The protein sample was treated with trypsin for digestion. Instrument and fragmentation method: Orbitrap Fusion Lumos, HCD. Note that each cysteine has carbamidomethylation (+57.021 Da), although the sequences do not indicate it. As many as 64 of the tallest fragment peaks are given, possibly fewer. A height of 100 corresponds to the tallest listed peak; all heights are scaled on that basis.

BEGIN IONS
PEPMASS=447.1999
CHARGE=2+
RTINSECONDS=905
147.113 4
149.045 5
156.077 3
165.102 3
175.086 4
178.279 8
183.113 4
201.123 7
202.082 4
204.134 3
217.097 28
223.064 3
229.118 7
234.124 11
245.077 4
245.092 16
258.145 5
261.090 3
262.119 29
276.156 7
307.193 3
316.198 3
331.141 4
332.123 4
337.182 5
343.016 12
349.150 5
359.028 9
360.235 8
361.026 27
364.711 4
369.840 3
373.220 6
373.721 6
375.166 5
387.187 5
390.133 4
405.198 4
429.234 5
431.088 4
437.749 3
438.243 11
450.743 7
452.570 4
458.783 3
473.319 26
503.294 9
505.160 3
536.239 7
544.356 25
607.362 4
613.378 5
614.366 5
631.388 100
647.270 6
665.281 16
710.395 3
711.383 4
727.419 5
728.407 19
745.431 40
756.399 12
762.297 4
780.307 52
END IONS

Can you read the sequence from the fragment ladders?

For precursor m/z 447.1999 and charge 2+: neutral mass 892.385 Da.

y series from the C-terminal end, starting value H2O + H+ (19.018):
y1 147.113: +128.095 = K
y2 276.156: +129.043 = E
y3 405.198: +129.042 = E
y4 536.239: +131.041 = M
y5 665.281: +129.042 = E
y6 780.307: +115.026 = D
Step from the final y ion to the whole peptide (MH+): 113.09 = L/I

The spectrum is assigned to IDEMEEK, calculated mass 892.385 Da. Telling L from I takes more than these masses.

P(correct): 0.99
Marked peaks: 147.113 is y(1); 201.123 is a(2); 229.118 is b(2); 258.145 is y(2)-H2O; 276.156 is y(2); 387.187 is y(3)-H2O; 405.198 is y(3); 536.239 is y(4); 647.270 is y(5)-H2O; 665.281 is y(5); 762.297 is y(6)-H2O; 780.307 is y(6)
Further peaks fit a co-eluting peptide: FNSAIRGK [z=2] - 204.134 is y(2); 262.119 is b(2); 349.150 is b(3); 360.235 is y(3); 473.319 is y(4); 544.356 is y(5); 631.388 is y(6); 745.431 is y(7)